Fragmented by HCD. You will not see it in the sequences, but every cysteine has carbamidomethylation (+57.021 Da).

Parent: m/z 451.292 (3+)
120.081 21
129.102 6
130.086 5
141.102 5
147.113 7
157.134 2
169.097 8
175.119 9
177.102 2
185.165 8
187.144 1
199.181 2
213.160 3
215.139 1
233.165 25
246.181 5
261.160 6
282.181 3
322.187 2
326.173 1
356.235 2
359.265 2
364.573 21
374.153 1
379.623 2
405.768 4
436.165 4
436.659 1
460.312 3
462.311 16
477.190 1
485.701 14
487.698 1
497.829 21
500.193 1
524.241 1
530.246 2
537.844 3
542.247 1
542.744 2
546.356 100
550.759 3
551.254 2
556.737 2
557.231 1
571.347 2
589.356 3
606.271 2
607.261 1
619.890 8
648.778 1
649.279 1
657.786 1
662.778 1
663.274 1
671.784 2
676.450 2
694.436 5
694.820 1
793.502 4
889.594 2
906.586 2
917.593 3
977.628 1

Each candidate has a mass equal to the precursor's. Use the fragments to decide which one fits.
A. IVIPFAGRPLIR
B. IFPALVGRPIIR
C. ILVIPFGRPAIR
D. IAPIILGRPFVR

Option B, IFPALVGRPIIR. Matches among the b and y ions: 4 for A, 8 for B, 2 for C and 3 for D.

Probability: 99%
Annotation: 120.08 = immonium F, 141.10 = int. PA-CO, 169.10 = int. PA, 175.12 = y1, 185.17 = int. LV-CO, 213.16 = int. LV, 233.17 = a2, 261.16 = b2, 282.18 = int. PAL, 356.24 = y6 2+, 364.57 = y10 3+, 405.77 = y7 2+, 462.31 = y8 2+, 497.83 = y9 2+, 537.84 = y10-NH3 2+, 546.36 = y10 2+, 619.89 = y11 2+, 694.44 = y6-NH3, 793.50 = y7-NH3, 906.59 = y8-NH3, 977.63 = y9-NH3